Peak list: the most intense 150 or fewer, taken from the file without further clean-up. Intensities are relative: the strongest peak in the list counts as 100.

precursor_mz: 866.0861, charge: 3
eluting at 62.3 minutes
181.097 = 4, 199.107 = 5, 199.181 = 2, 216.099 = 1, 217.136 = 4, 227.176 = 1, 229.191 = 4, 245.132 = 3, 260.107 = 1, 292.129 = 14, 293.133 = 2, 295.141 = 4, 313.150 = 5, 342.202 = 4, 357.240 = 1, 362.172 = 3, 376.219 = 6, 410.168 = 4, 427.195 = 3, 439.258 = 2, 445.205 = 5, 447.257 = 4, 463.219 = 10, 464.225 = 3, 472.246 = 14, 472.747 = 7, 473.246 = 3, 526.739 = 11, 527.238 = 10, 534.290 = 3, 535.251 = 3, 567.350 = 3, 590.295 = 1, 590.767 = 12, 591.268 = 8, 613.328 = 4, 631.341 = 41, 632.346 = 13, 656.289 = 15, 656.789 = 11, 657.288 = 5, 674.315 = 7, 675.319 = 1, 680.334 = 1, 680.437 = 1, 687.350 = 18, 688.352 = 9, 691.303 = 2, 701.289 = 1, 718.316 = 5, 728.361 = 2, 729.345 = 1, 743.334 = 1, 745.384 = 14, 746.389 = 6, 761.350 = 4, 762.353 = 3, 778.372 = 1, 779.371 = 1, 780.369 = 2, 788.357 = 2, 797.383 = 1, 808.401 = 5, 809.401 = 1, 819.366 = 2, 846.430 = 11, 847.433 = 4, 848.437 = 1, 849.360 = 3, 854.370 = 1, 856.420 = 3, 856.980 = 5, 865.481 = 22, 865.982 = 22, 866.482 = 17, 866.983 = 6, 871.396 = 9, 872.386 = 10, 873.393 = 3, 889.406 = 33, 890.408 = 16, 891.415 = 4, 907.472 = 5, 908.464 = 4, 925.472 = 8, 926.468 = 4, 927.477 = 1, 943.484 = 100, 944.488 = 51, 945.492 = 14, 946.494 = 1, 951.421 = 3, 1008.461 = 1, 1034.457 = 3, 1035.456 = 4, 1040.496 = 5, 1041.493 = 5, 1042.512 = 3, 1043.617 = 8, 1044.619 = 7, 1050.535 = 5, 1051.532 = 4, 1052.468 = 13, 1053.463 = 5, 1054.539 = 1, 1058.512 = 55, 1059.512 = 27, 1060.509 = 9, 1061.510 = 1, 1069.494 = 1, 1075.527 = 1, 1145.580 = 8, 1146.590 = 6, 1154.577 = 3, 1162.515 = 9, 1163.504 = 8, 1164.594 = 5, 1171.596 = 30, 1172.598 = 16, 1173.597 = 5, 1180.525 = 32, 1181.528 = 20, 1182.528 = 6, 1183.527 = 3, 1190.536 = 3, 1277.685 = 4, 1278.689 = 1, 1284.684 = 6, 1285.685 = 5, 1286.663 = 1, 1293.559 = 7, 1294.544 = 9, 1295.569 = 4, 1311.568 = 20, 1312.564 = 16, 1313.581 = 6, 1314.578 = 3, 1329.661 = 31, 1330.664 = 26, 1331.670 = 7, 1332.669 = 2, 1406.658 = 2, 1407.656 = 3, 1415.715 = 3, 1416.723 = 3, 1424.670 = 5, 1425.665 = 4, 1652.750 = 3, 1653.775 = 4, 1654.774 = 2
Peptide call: TPYTPNSQYQMLLDPTNPSAGTAK selected as M+1
Estimated confidence: 0.90
Lower-ranked matches: none found
Chemical formula: C113H175N29O39S
Calculated monoisotopic mass: 2594.2323 Da
Explained intensity: 68%
Cleavages seen: 18 of 23
Protein's organism: Homo sapiens
Precursor neutral mass: 2595.236 Da (M+1 peak)
Residues the ladder does not order: T1-P2, P5-N6, G21-K24
Annotation: 943.484 y10+, 1058.512 y11+, 944.488 y10+ isotope, 631.341 y7+, 889.406 b8+, 1180.525 b10+, 1171.596 y12+, 1059.512 y11+ isotope, 1181.528 b10+ isotope, 1311.568 b11+, 1312.564 b11+ isotope, 890.408 b8+ isotope, 1172.598 y12+ isotope, 472.246 y10++, 745.384 y8+, 945.492 y10+ 2nd isotope, 292.129 internal-QY, 1052.468 b9+, 632.346 y7+ isotope, 846.430 y9+, 872.386 b8-NH3+, 463.219 b4+, 1294.544 b11-NH3+, 871.396 b8-H2O+, 1060.509 y11+ 2nd isotope, 1162.515 b10-H2O+, 925.472 y10-H2O+, 1163.504 b10-NH3+, 472.747 y10++ isotope, 1293.559 b11-H2O+, 674.315 b6+, 746.389 y8+ isotope, 1284.684 y13+, 376.219 y4+, 1182.528 b10+ 2nd isotope, 1173.597 y12+ 2nd isotope, 199.107 b2+, 445.205 b4-H2O+, 1285.685 y13+ isotope, 1040.496 y11-H2O+, 1053.463 b9+ isotope, 718.316 internal-PNSQYQ, 1041.493 y11-H2O+ isotope, 313.150 internal-TPN, 926.468 y10-H2O+ isotope, 217.136 internal-ML-CO, 847.433 y9+ isotope, 342.202 internal-LLD, 1035.456 b9-H2O+ isotope, 761.350 b7+, 181.097 b2-H2O+, 295.141 internal-TPN-H2O, 891.415 b8+ 2nd isotope, 447.257 y5+, 613.328 y7-H2O+, 1034.457 b9-H2O+, 1415.715 y14+, 464.225 b4+ isotope, 362.172 b3+, 245.132 internal-ML, 873.393 b8-NH3+ isotope, 427.195 internal-PNSQ, 1652.750 b14+, 534.290 y6+, 762.353 b7+ isotope, 1416.723 y14+ isotope, 1183.527 b10+ 3rd isotope, 1154.577 y12-NH3+, 473.246 internal-MLLD, 293.133 internal-QY isotope, 439.258 internal-LLDP, 199.181 internal-LL-CO, 728.361 y8-NH3+, 946.494 y10+ 3rd isotope, 675.319 b6+ isotope, 1061.510 y11+ 3rd isotope, 927.477 y10-H2O+ 2nd isotope, 227.176 internal-LL, 743.334 b7-H2O+, 260.107 internal-QM, 848.437 y9+ 2nd isotope, 216.099 internal-SQ

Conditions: The sample analysed here came from Homo sapiens. Experimental condition: strain: U2OS; treatment: hydroxyurea; time: 24 h; extract: His10-SUMO-2 conjugate purification (denaturing). Proteolysis: trypsin. Ions fragmented via HCD.